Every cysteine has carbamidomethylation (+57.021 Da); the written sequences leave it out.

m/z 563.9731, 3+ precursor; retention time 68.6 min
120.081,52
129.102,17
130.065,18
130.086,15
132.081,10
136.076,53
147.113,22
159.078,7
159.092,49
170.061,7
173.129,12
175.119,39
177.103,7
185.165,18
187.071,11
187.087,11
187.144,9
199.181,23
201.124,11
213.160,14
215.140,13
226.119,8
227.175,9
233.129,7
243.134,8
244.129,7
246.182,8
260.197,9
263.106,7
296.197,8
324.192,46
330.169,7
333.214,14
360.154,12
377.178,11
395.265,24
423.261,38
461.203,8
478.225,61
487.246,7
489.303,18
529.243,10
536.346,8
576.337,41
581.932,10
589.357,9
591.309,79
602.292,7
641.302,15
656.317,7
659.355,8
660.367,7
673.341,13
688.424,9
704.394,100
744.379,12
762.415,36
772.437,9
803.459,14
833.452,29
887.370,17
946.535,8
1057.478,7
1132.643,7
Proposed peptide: WSSLQAAIAWSGVSVK
Probability: 99%
Mods: none; Monoisotopic mass: 1688.8886 Da; Stretches of unproven order: W1-Q5, G12-V13
What each peak is: y1-H2O (129.102); y1-NH3 (130.086); y1 (147.113); Imm-W (159.092); internal SGV-H2O (226.119); internal SGV (244.129); y2 (246.182); y3 (333.214); y5 (489.303); y6 (576.337); b5 (602.292); y7 (762.415); y8 (833.452); y9 (946.535)

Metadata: The proteins underwent trypsin digestion. Fragmentation technique: HCD.